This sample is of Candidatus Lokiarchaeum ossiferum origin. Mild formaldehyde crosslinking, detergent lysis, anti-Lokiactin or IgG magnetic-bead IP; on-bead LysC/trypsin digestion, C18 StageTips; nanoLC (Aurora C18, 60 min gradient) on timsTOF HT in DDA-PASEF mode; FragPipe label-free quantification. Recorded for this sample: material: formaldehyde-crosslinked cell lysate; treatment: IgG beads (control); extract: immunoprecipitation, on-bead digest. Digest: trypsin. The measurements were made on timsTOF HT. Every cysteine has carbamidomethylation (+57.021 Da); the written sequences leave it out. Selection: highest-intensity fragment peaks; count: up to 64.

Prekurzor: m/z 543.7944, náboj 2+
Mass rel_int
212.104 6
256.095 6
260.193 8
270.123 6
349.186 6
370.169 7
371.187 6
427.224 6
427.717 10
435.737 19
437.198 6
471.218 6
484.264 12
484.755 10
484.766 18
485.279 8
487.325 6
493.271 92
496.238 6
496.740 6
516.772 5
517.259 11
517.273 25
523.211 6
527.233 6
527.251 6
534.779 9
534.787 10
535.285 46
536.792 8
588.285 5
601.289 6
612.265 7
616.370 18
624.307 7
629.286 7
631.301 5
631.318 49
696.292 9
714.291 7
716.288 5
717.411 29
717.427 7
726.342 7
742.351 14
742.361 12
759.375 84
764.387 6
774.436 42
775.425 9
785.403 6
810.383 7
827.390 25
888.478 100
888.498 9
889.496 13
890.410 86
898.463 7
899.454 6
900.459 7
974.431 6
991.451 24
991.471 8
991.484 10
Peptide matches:
#1 TPNGTEGGIIK | very high, 99%
Chemical formula: C46H79N13O17
Monoisotopic mass: 1085.5717 Da
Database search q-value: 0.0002
Precursor neutral mass: 1085.574 Da
What each peak is: 260.19 is y2 +IK, 487.33 is y5 +GGI, 616.37 is y6 +E, 717.41 is y7 +T, 774.44 is y8 +G, 888.48 is y9 +N, 493.27 is y10²⁺ +P, 370.17 is b4, 471.22 is b5 +T, 714.29 is b8 +EGG, 827.39 is b9 +I, 435.74 is y9-H2O²⁺, 484.26 is y10-H2O²⁺, 484.76 is y10-NH3²⁺, 696.29 is b8-H2O, 534.79 is p-H2O²⁺, 535.29 is p-NH3²⁺, 212.10 is int PN